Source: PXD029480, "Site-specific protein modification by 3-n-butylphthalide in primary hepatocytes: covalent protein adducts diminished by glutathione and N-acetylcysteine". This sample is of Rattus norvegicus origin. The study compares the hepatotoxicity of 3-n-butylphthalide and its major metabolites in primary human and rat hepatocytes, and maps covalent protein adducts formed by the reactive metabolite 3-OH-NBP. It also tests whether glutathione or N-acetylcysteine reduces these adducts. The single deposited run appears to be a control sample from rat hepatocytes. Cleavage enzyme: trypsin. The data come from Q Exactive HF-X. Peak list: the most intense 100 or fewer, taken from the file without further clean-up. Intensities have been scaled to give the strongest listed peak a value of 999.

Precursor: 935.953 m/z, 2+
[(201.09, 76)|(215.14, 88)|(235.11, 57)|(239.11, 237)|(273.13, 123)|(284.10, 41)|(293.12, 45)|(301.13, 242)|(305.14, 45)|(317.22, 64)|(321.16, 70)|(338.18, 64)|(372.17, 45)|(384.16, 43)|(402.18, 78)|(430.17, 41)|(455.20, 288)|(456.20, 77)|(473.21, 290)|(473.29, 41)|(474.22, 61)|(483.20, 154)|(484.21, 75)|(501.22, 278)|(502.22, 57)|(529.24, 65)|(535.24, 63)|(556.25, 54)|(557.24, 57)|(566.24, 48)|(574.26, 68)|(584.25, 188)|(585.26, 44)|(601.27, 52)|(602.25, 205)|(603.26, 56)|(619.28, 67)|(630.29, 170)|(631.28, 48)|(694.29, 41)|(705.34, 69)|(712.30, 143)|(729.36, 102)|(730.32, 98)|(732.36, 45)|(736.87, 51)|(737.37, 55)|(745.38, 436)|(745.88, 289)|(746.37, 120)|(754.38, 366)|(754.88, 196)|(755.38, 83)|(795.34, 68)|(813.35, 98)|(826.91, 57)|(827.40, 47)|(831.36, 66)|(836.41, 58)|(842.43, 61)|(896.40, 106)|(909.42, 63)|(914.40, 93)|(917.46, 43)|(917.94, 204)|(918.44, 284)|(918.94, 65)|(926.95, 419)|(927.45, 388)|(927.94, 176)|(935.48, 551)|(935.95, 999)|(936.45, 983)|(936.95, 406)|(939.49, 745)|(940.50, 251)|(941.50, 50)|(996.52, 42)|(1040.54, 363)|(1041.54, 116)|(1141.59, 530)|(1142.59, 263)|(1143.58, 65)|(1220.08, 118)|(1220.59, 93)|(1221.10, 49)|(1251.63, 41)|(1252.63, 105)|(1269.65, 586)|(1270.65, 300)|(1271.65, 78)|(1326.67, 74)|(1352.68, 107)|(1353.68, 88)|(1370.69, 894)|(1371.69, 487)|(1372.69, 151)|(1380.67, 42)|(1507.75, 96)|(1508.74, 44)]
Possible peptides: {"EAYHTQTTPLVEYYR": "very high, 99%"}
Mods: none | Formula: C85H123N21O27 | Intensity explained: 71% | Protein match: Adenylate kinase 2, mitochondrial (Ak2, P29410) | Position in protein: 188-202 | Taxon: Rattus norvegicus | Measured neutral mass: 1869.891 Da | Cleavage: one end was not made by the enzyme
Fragment ions: y2 = 338.18; y4 = 630.29; y5 = 729.36; y6 = 842.43; y7 = 939.49; y8 = 1040.54; y9 = 1141.59; y10 = 1269.65; y11 = 1370.69; y12 = 1507.75; y12++ = 754.38; b2 = 201.09; b5 = 602.25; b6 = 730.32; b7 = 831.36; y2-NH3 = 321.16; y3-NH3 = 484.21; y10-H2O = 1251.63; y10-NH3 = 1252.63; y11-H2O = 1352.68; y12-H2O++ = 745.38; y13-H2O++ = 826.91; y13-NH3++ = 827.40; b4-H2O = 483.20; b5-H2O = 584.25; b6-H2O = 712.30; b7-H2O = 813.35; b8-H2O = 914.40; a5 = 574.26; precursor-H2O++ = 926.95; precursor++ = 935.95; YH internal = 301.13; YHT internal = 402.18; y12-H2O++ isotope = 745.88; y12++ isotope = 754.88; y12++ 2nd isotope = 755.38; precursor-H2O++ isotope = 927.45; precursor++ isotope = 936.45; precursor++ 2nd isotope = 936.95; y7 isotope = 940.50; y7 2nd isotope = 941.50; y8 isotope = 1041.54; y9 isotope = 1142.59; y10 isotope = 1270.65; y10 2nd isotope = 1271.65; y11-H2O isotope = 1353.68; y11 isotope = 1371.69; y11 2nd isotope = 1372.69